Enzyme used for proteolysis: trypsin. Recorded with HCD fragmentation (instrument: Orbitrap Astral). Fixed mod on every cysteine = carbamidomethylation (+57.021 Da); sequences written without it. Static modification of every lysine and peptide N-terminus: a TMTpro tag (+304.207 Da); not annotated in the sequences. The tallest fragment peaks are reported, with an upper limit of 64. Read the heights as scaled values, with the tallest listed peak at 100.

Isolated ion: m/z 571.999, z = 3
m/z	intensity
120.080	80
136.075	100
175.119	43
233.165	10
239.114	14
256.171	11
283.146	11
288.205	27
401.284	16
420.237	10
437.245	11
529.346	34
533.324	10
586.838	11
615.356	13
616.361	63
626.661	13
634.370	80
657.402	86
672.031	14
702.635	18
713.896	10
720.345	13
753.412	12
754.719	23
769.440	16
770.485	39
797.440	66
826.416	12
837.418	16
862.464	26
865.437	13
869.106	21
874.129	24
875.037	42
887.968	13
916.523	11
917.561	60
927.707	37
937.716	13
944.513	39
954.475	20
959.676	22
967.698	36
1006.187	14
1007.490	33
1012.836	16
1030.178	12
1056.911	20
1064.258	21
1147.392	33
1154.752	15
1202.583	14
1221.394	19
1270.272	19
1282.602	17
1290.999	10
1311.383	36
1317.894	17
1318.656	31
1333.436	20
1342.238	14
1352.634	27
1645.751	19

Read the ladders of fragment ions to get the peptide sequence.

Precursor at m/z 571.999 and 3+, hence neutral mass 1712.975 Da.

y ions in order from the C-terminus, measured from water plus a proton (19.018):
y1 175.119: +156.101 = R
y2 288.205: +113.086 = L/I
y3 401.284: +113.079 = L/I
y4 529.346: +128.062 = Q
y5 657.402: +128.056 = Q
y6 770.485: +113.083 = L/I
y7 917.561: +147.076 = F
Gap between the last y ion and the whole peptide (MH+): 796.42 = an unresolved gap

b ladder from the N-terminus, baseline proton = 1.007:
b1 420.237: +419.230 = D with the terminal +304.21
b2 533.324: +113.087 = L/I
b3 634.370: +101.046 = T
b4 797.440: +163.070 = Y
b5 944.513: +147.073 = F

DITYFIQQLLR is the matched peptide, and its calculated mass is 1712.979 Da. Telling L from I takes more than these masses.

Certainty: confident, 99%
Peak identities: imm(Y) 136.075; y5 657.402; imm(F) 120.080; b3 634.370; b4 797.440; b3-H2O 616.361; y7 917.561; y1 175.119; b5 944.513; y6 770.485; y4 529.346; y2 288.205; y3 401.284; a4 769.440; b1 420.237; b2 533.324